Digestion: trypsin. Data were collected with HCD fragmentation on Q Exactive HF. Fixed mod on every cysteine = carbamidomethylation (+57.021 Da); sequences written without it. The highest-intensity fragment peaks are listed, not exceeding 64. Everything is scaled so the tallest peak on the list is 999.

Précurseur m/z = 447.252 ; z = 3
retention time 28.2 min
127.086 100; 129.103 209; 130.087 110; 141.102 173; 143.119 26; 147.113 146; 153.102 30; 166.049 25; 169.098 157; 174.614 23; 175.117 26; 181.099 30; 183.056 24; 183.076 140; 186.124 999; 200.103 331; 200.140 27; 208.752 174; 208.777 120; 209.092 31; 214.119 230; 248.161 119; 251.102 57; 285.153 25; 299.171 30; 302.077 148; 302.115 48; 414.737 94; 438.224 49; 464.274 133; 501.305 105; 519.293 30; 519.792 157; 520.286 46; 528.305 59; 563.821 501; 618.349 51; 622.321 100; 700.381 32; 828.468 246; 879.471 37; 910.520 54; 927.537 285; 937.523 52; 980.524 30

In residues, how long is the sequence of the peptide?
It contains 13 residues.

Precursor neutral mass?
Using (m/z − 1.00728) × 3, the mass is 1338.734 Da.

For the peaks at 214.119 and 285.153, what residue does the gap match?
Gap of 71.034 observed, consistent with residue mass 71.037 for alanine (A).

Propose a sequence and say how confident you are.
#1 NVAQVGNRPGVTK, 99%

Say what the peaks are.
129.103 y1-H2O, 130.087 y1-NH3, 147.113 y1, 186.124 a2, 200.103 internal AQ, 214.119 b2, 248.161 y2, 285.153 b3, 299.171 internal VAQ, 414.737 y8 2+, 464.274 y9 2+, 501.305 y5, 519.293 y10-H2O 2+, 519.792 y10-NH3 2+, 528.305 y10 2+, 563.821 y11 2+, 828.468 y8, 910.520 y9-NH3, 927.537 y9